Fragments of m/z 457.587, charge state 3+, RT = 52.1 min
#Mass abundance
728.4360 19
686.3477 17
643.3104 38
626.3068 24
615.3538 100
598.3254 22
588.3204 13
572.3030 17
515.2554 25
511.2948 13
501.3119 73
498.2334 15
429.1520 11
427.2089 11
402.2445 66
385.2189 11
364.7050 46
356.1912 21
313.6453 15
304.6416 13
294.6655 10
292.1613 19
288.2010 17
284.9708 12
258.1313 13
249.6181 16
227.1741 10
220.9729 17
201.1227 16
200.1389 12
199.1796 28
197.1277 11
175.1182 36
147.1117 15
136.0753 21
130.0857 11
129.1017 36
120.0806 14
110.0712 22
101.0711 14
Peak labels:
y1 175.1182
y2 288.2010
y3 402.2445
y4 501.3119
y5 615.3538
y6 728.4360
b4 515.2554
b4++ 258.1313
b5 643.3104
y3-NH3 385.2189
y5-NH3 598.3254
b4-NH3 498.2334
b4-NH3++ 249.6181
b5-NH3++ 313.6453
b7-NH3++ 427.2089
int(QLN) 356.1912
imm Q 101.0711
Best candidate: KRDDQLNVNLR, very high
Modifications: none
Monoisotopic mass: 1369.7426 Da
Intensity explained: 55%
Protein: Putative glycosyltransferase HOC1 (HOC1, P47124)

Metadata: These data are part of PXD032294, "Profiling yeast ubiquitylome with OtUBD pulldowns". organism=Saccharomyces cerevisiae. Experimental condition: material: whole cell lysate, affinity pulldown eluate; medium: YPD; time: mid-exponential phase. Proteolysis: trypsin. The mass spectrometer was Q Exactive.